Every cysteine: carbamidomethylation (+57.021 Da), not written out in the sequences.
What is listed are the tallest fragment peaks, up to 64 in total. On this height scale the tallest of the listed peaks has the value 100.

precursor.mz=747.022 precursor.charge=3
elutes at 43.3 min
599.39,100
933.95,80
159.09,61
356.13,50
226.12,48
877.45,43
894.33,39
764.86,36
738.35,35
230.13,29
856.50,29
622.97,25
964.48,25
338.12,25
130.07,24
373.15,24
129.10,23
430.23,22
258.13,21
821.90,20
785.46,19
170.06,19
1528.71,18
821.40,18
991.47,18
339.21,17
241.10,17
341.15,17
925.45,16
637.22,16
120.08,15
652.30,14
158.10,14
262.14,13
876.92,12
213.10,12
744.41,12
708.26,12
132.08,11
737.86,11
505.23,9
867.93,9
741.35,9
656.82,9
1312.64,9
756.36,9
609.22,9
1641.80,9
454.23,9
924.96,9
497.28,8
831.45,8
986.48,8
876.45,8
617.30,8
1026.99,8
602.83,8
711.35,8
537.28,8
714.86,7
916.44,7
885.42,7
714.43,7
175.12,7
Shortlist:
1. WADPQISESNFSPKFNEKD (prob. 99%)
PTMs: none
Formula: C100H143N25O34
Theoretical neutral mass: 2238.0229 Da
Explained intensity: 54%
Bond coverage: 12 of 18
Protein match: ADP-ribose pyrophosphatase, mitochondrial (NUDT9, Q9BW91)
Protein positions: 110-128
Residues whose order the peaks leave open: S7-E8, S9-F11, P13-K14, N16-E17, K18-D19
Peak identities: 120.08 (imm. F); 159.09 (imm. W); 226.12 (PQ internal); 230.13 (a2+); 258.13 (b2+); 262.14 (y2+); 339.21 (PQI internal); 341.15 (DPQ internal); 373.15 (b3+); 454.23 (DPQI internal); 505.23 (y4+); 622.97 (y16+++); 652.30 (y5+); 656.82 (y11++); 711.35 (b6+); 741.35 (prec-NH3+++); 744.41 (PKFNEK internal); 764.86 (y13++); 821.40 (y14++); 821.90 (y14++ iso1); 876.92 (y15-NH3++); 877.45 (y7+); 885.42 (y15++); 916.44 (b16-NH3++); 924.96 (y16-H2O++); 925.45 (y16-NH3++); 933.95 (y16++); 964.48 (y8+); 991.47 (y17++); 1026.99 (y18++); 1312.64 (y11+); 1528.71 (y13+); 1641.80 (y14+)

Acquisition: Species of origin: Homo sapiens. Fragment ions were generated by HCD.